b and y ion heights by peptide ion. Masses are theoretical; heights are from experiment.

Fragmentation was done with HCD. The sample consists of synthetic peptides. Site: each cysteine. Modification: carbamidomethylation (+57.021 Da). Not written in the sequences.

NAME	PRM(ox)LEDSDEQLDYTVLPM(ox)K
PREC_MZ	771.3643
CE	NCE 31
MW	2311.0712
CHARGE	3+
147.113, int 7 (y1); 254.161, int 3 (b2); 294.148, int 7 (y2); 322.165, int 1 (b5++); 379.679, int 4 (b6++)
391.201, int 100 (y3); 401.197, int 2 (b3); 423.195, int 2 (b7++); 480.708, int 28 (b8++); 504.285, int 24 (y4)
514.281, int 5 (b4); 545.229, int 17 (b9++); 603.353, int 9 (y5); 609.259, int 25 (b10++); 643.323, int 13 (b5)
665.801, int 4 (b11++); 704.401, int 16 (y6); 723.314, int 23 (b12++); 758.350, int 12 (b6); 804.846, int 2 (b13++)
845.382, int 6 (b7); 855.370, int 2 (b14++); 867.464, int 12 (y7); 960.409, int 18 (b8); 982.491, int 21 (y8)
1089.452, int 19 (b9); 1095.575, int 10 (y9); 1217.510, int 15 (b10); 1330.594, int 2 (b11); 1445.621, int 2 (b12)
END

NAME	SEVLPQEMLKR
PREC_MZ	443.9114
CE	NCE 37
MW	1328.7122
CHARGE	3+
175.119, int 67 (y1); 217.082, int 100 (b2); 303.214, int 13 (y2); 316.150, int 18 (b3); 402.723, int 7 (y6++)
416.298, int 15 (y3); 451.250, int 88 (y7++); 547.338, int 40 (y4); 676.381, int 98 (y5); 804.440, int 90 (y6)
901.492, int 81 (y7)
END

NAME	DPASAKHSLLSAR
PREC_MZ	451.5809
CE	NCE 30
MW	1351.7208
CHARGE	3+
175.119, int 9 (y1); 213.087, int 29 (b2); 246.156, int 3 (y2); 284.124, int 16 (b3); 333.188, int 27 (y3)
354.177, int 1 (b7++); 371.156, int 4 (b4); 392.227, int 37 (y7++); 397.693, int 5 (b8++); 446.272, int 52 (y4)
454.235, int 1 (b9++); 456.275, int 14 (y8++); 491.793, int 15 (y9++); 535.309, int 71 (y10++); 559.356, int 29 (y5)
570.828, int 100 (y11++); 619.354, int 12 (y12++); 646.388, int 67 (y6); 783.447, int 55 (y7); 911.542, int 3 (y8)
END

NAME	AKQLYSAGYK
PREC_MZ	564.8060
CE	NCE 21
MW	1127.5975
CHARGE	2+
147.113, int 7 (y1); 200.139, int 81 (b2); 328.198, int 25 (b3); 367.198, int 4 (y3); 438.235, int 5 (y4)
441.282, int 17 (b4); 465.240, int 6 (y8++); 525.267, int 17 (y5); 529.287, int 19 (y9++); 604.345, int 10 (b5)
688.330, int 34 (y6); 691.377, int 2 (b6); 762.414, int 2 (b7); 801.414, int 43 (y7); 819.436, int 2 (b8)
929.473, int 100 (y8); 982.499, int 6 (b9)
END

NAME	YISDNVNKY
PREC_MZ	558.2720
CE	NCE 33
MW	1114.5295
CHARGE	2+
182.081, int 8 (y1); 277.155, int 30 (b2); 310.176, int 27 (y2); 364.187, int 3 (b3); 424.219, int 39 (y3)
479.214, int 2 (b4); 523.287, int 7 (y4); 593.257, int 2 (b5); 637.330, int 17 (y5); 692.325, int 2 (b6)
752.357, int 7 (y6); 839.389, int 100 (y7); 934.463, int 2 (b8); 952.473, int 13 (y8)
END

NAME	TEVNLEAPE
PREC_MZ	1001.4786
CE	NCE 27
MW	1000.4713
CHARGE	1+
231.098, int 33 (b2); 245.113, int 63 (y2); 316.150, int 29 (y3); 330.166, int 23 (b3); 444.209, int 47 (b4)
445.193, int 5 (y4); 557.293, int 74 (b5); 558.277, int 4 (y5); 672.320, int 2 (y6); 686.336, int 56 (b6)
757.373, int 100 (b7); 854.425, int 3 (b8)
END

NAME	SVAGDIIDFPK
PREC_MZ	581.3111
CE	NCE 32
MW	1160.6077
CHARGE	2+
147.113, int 5 (y1); 187.108, int 63 (b2); 244.166, int 27 (y2); 258.145, int 9 (b3); 391.234, int 23 (y3)
430.193, int 3 (b5); 506.261, int 17 (y4); 619.345, int 20 (y5); 732.429, int 13 (y6); 847.456, int 10 (y7)
904.477, int 37 (y8); 975.515, int 100 (y9)
END